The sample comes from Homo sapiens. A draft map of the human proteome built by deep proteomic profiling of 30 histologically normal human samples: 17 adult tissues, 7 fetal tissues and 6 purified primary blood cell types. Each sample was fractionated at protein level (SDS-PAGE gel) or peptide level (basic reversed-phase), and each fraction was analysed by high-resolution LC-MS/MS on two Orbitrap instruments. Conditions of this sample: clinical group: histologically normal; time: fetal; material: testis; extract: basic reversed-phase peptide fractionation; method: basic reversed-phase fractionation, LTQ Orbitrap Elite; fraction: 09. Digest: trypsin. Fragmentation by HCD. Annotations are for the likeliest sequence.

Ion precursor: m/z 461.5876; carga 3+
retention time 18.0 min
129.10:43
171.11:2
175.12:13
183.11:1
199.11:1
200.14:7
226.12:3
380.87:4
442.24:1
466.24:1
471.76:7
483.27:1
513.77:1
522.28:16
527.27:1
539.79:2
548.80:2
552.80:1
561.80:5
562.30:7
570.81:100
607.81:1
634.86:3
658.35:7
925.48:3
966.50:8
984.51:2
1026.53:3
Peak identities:
| m/z | ion |
|---|---|
| 175.12 | y1 +R |
| 658.35 | y6 |
| 471.76 | y9^2 +GAR |
| 522.28 | y10^2 +T |
| 570.81 | y11^2 +P |
| 380.87 | y11^3 |
| 634.86 | y12^2 +K |
| 925.48 | y9-NH3 |
| 1026.53 | y10-NH3 |
| 513.77 | y10-NH3^2 |
| 561.80 | y11-H2O^2 |
| 562.30 | y11-NH3^2 |
| 226.12 | b2-NH3 |
| 171.11 | internal-PT-CO |
| 199.11 | internal-PT |
| 483.27 | internal-PTGAR |
Candidate: [Carbamyl]-AKPTGARPSALDR - firm
PTMs: carbamylation on the N-terminus | Calculated monoisotopic mass: 1381.7426 Da | Intensity explained: 72% | Source protein: WD repeat-containing protein 46 (WDR46, O15213) | Location: 595-607 | Organism: Homo sapiens | Order not fixed by the main ion series: G5-R7, P8-D12